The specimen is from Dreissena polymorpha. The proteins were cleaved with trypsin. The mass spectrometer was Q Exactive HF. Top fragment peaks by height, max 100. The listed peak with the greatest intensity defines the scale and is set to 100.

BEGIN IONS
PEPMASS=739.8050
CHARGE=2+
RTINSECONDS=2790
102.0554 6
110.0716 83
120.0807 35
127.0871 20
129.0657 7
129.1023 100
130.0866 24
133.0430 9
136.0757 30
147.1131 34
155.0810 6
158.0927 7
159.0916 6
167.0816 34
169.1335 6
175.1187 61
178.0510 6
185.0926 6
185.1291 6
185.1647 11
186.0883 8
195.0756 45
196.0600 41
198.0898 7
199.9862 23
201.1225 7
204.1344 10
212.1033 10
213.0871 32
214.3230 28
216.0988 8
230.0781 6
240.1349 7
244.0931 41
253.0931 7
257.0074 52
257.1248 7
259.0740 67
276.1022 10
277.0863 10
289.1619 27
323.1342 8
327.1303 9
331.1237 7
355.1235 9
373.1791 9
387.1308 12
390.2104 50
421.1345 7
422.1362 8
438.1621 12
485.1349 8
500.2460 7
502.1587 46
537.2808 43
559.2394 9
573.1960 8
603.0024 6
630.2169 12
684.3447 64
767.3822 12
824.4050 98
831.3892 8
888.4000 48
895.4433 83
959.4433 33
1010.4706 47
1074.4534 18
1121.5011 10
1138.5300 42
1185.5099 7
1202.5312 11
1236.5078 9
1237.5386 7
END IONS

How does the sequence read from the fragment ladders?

The precursor sits at m/z 739.8050 with charge 2+, so the neutral mass is 1477.595 Da.

Stepping through the y ions from the C-terminus, beginning from water plus a proton (19.018):
y1 175.1187: +156.1009 = R
y2 289.1619: +114.0432 = N
y3 390.2104: +101.0485 = T
y4 537.2808: +147.0704 = F
y5 684.3447: +147.0639 = F
y6 831.3892: +147.0445 = M(+15.99)
y7 888.4000: +57.0108 = G
y8 959.4433: +71.0433 = A
y9 1074.4534: +115.0101 = D
y10 1202.5312: +128.0778 = Q
Difference between MH+ and the last y ion: 276.07 = a gap that could be E + M(+15.99)

What the steps support is (276.07 Da)QDAGM[+15.9949]FFTNR; they leave the rest open.

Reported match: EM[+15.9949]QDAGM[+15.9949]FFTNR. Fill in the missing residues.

276.07: EM[+15.9949], 276.078 by calculation
Calculated mass 1477.597 Da; observed 1477.595 Da.

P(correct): 99%
What each peak is: a1 102.0554, immonium F 120.0807, y1-NH3 158.0927, y1 175.1187, b2-CH4SO 213.0871, int DAG 244.0931, b2-H2O 259.0740, int AGM[+15.9949] 276.1022, b2 277.0863, y2 289.1619, y3-NH3 373.1791, b3-H2O 387.1308, y3 390.2104, b4-H2O 502.1587, y4 537.2808, b5-H2O 573.1960, b6-H2O 630.2169, y5 684.3447, y6-CH4SO 767.3822, y7-CH4SO 824.4050, y6 831.3892, y7 888.4000, y8-CH4SO 895.4433, y8 959.4433, y9-CH4SO 1010.4706, y9 1074.4534, y10-CH4SO 1138.5300, y10-NH3 1185.5099, y10 1202.5312